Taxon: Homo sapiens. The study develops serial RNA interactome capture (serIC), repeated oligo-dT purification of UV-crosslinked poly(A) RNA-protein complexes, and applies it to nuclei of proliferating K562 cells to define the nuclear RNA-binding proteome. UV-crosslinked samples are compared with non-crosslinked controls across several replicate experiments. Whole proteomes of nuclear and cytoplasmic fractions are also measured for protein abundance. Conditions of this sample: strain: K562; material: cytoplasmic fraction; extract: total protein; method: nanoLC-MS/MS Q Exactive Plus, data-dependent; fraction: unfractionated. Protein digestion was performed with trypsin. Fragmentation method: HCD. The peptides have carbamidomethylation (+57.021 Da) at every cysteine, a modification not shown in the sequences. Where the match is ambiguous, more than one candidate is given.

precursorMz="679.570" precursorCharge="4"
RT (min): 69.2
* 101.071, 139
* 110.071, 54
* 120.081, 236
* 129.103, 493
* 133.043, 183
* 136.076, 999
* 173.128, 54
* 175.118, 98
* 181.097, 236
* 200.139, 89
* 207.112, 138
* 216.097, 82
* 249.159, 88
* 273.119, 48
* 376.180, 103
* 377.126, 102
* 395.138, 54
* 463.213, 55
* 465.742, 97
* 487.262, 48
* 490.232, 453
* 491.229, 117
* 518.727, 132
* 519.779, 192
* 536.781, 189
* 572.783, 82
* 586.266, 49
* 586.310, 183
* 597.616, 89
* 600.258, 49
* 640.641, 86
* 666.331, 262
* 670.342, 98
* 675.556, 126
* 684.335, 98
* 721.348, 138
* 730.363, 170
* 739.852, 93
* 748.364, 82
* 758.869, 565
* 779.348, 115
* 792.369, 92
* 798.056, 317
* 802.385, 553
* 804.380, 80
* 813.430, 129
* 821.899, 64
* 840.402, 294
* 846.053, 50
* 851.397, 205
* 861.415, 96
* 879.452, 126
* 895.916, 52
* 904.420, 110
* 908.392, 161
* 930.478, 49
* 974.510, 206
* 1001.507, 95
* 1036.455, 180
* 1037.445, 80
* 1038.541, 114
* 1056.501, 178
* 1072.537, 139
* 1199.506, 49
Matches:
#1 YCGRELEQYGQCVAAKPESWQR | 0.90
Elemental formula: C116H175N35O37S2
Calculated mass: 2714.2330 Da
Bond coverage: 14 of 21
Protein: Coiled-coil-helix-coiled-coil-helix domain-containing protein 5 (CHCHD5, Q9BSY4)
Position in protein: 11-32
Taxon: Homo sapiens
Residues whose order the peaks leave open: G3-L6, P17-Q21
Fragment annotation: imm(Y) = 136.076, y13++ = 758.869, y6 = 802.385, y20+++ = 798.056, y14++ = 840.402, y11++ = 666.331, y21+++ = 851.397, y9++ = 536.781, y10++ = 586.310, imm(C(cam)) = 133.043, b8 = 1036.455, y12++ = 730.363, b7 = 908.392, y9 = 1072.537, imm(Q) = 101.071, y12-H2O++ = 721.348, b8++ = 518.727, b6 = 779.348, y15++ = 904.420, y1 = 175.118, y7++ = 465.742, y8 = 1001.507, int. AK = 200.139, y15-NH3++ = 895.916, b9 = 1199.506, y7 = 930.478, b9++ = 600.258